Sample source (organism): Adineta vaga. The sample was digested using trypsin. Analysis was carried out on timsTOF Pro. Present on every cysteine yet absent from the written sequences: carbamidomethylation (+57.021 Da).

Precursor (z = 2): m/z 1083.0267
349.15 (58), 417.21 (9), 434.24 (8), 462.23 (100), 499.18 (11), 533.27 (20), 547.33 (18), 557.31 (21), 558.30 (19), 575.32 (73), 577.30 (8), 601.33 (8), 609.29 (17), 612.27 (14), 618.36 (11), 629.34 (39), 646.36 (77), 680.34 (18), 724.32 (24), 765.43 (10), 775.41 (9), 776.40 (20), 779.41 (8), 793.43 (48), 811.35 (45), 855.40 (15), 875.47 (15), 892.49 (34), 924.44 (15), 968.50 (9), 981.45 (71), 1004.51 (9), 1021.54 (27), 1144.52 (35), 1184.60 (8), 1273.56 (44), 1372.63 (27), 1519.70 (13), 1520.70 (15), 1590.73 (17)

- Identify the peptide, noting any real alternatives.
  SNFLIAFVEYGLSDFADEK 0.99

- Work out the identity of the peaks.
  b3 = 349.15, a4 = 434.24, b4 = 462.23, a5 = 547.33, b5-18 = 557.31, b5 = 575.32, y5 = 609.29, a6 = 618.36, b6-17 = 629.34, b6 = 646.36, y6 = 724.32, a7 = 765.43, b7-18 = 775.41, b7-17 = 776.40, b7 = 793.43, y7 = 811.35, b8-17 = 875.47, b8 = 892.49, y8 = 924.44, y9 = 981.45, b9-17 = 1004.51, b9 = 1021.54, y10 = 1144.52, b10 = 1184.60, y11 = 1273.56, y12 = 1372.63, y13 = 1519.70, y13 M+1 = 1520.70, y14 = 1590.73

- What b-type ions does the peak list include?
  b3, b4, b5, b6, b7, b8, b9 and b10.

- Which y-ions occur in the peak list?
  y5, y6, y7, y8, y9, y10, y11, y12, y13 and y14.